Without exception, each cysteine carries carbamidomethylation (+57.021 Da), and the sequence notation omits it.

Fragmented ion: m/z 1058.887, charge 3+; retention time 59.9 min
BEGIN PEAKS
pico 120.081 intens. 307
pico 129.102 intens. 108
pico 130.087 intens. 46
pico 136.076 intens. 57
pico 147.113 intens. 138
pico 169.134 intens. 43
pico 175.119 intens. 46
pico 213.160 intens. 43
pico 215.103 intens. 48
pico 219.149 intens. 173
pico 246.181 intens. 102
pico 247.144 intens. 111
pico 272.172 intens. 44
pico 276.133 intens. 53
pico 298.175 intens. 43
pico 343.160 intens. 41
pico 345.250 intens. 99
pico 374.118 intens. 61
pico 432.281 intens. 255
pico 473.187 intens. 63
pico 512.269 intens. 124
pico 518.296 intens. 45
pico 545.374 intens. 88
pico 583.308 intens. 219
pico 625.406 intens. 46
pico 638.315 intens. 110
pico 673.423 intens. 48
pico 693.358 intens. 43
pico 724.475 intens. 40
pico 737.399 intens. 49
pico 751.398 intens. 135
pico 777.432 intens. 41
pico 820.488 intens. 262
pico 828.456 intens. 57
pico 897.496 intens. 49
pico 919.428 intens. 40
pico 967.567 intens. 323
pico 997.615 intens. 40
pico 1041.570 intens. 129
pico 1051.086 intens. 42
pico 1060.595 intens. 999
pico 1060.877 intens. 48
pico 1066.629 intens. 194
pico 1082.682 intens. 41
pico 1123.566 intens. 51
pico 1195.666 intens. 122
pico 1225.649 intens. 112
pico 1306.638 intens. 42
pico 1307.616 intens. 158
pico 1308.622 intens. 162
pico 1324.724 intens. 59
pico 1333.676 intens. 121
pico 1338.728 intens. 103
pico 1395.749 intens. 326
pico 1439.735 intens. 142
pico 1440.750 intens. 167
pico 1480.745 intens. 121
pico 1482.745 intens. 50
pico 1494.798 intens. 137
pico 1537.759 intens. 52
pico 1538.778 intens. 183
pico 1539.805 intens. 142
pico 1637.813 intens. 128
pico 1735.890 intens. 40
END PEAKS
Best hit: VFTGIVTSLHDYFGVVDEEVFFQLSVVK [confident, 99%]
Calculated monoisotopic mass: 3173.6325 Da | Intensity explained: 45% | Backbone bonds with an ion: 17 of 27 | Protein: Cell cycle and apoptosis regulator protein 2 (CCAR2, Q8N163) | Taxon: Homo sapiens | Measured neutral mass: 3173.639 Da | Order taken from the database: V1-F2, T3-I5, V6-Y12
Fragment assignments: imm(F) 120.08 | y1-H2O 129.10 | y1-NH3 130.09 | imm(Y) 136.08 | y1 147.11 | a2 219.15 | y2 246.18 | b2 247.14 | y3 345.25 | internal DEE 374.12 | y4 432.28 | internal VDEE 473.19 | b5 518.30 | y5 545.37 | y6 673.42 | y7 820.49 | y8 967.57 | y9 1066.63 | y10 1195.67 | b23-H2O++ 1306.64 | y11 1324.72 | b12 1333.68 | y12 1439.74 | y12 iso1 1440.75 | b13 1480.75 | b14 1537.76 | b16 1735.89

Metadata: Sample organism: Homo sapiens. Protease for the digest: trypsin. Tandem mass spectra were obtained by HCD.